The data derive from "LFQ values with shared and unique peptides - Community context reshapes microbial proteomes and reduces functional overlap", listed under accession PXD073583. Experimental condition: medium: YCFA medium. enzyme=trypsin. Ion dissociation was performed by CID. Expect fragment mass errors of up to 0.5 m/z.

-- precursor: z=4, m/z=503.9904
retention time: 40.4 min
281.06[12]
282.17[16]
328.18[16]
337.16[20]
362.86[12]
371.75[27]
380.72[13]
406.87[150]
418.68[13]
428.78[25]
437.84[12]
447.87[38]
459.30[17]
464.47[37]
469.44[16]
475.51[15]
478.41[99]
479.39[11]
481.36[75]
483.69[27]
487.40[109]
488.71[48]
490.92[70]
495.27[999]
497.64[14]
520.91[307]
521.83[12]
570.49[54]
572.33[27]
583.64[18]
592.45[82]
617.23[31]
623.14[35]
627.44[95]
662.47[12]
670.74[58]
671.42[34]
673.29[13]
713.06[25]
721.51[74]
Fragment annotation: 406.87 -> y6^2, 520.91 -> y8^2, 570.49 -> y9^2, 627.44 -> y10^2, 670.74 -> y11^2, 721.51 -> y12^2, 572.33 -> b6, 487.40 -> b10^2, 478.41 -> b10-H2O^2, 592.45 -> b12-H2O^2
Possible identities:
* KDGGTLTSNVIDMHSM[+15.9949]YK: 50%
* KDGGTLTSNVIDM[+15.9949]HSMYK: 45%
Protein: Putative endopeptidase (SAMN02745229_03745, A0A1M6EM26) | Residues: 449-466 | Organism: Butyrivibrio fibrisolvens